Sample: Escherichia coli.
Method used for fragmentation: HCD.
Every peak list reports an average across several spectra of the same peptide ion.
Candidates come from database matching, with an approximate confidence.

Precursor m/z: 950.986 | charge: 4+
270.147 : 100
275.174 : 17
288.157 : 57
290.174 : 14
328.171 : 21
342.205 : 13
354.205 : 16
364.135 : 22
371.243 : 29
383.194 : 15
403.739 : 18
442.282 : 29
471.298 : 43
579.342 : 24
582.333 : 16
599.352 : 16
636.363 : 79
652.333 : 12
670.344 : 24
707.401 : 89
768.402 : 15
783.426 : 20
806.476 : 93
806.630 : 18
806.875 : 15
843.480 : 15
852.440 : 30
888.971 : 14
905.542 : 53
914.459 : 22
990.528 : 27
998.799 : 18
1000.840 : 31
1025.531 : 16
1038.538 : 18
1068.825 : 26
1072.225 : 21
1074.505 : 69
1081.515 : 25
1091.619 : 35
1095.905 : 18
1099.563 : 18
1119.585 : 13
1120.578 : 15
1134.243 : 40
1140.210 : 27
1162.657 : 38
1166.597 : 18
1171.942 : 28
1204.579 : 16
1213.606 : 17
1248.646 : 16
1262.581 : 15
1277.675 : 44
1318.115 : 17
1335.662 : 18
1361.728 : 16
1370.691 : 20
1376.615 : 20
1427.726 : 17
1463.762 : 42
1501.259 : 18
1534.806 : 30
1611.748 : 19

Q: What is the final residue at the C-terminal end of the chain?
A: R (arginine).

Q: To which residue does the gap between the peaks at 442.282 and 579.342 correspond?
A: Difference 137.060, in line with histidine (H) (residue mass 137.059).

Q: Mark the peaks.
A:
270.147	b3-H2O
288.157	b3
290.174	y5(2+)
342.205	ILD internal
354.205	y7(2+)
371.243	y3
403.739	y8(2+)
442.282	y4
579.342	y5
636.363	y6
670.344	b7-H2O
707.401	y7
783.426	b8-H2O
806.476	y8
888.971	y16(2+)
905.542	y9
1000.840	y27(3+)
1025.531	y19(2+)
1038.538	y28(3+)
1072.225	y29(3+)
1091.619	y10
1095.905	y30(3+)
1120.578	b31(3+)
1134.243	y31(3+)
1162.657	y11
1171.942	y32(3+)
1213.606	y22(2+)
1277.675	y12
1370.691	y25(2+)
1463.762	y13
1534.806	y14

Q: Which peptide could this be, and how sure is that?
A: SSILDATIFLADKNDFAAMNKAWDAWVVAGHAPVR - almost certain, 99%

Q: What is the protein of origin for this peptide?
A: RutC family protein YoaB (yoaB, P0AEB7), residues 58 to 92.

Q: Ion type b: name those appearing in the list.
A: b3 and b31.